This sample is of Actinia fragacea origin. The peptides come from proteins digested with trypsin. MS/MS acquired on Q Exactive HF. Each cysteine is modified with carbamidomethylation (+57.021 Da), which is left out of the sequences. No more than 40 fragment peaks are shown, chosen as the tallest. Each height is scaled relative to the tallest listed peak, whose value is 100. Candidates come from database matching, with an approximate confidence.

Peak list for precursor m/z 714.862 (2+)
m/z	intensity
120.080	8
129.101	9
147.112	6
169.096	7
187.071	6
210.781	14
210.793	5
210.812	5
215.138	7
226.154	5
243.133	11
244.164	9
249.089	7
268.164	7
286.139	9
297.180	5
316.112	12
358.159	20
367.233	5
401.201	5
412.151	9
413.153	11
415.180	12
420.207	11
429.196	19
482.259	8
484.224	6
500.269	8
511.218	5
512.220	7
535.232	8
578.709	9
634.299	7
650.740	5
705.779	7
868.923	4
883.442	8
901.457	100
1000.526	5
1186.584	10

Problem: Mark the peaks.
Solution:
  129.101 y1-H2O+
  147.112 y1+
  169.096 internal PA
  187.071 internal DA
  215.138 a2+
  243.133 b2+
  268.164 internal AVP
  286.139 internal DAV
  316.112 internal EDA
  358.159 b3+
  367.233 internal VPAV
  401.201 a4+
  415.180 internal EDAV
  420.207 y4+
  429.196 b4+
  482.259 internal PAVVD
  535.232 y5+
  634.299 y6+
  883.442 y9-H2O+
  901.457 y9+
  1000.526 y10+
  1186.584 y12+

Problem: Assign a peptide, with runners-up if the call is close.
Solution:
#1 IEDAVPAVVDGESK (prob. 0.99)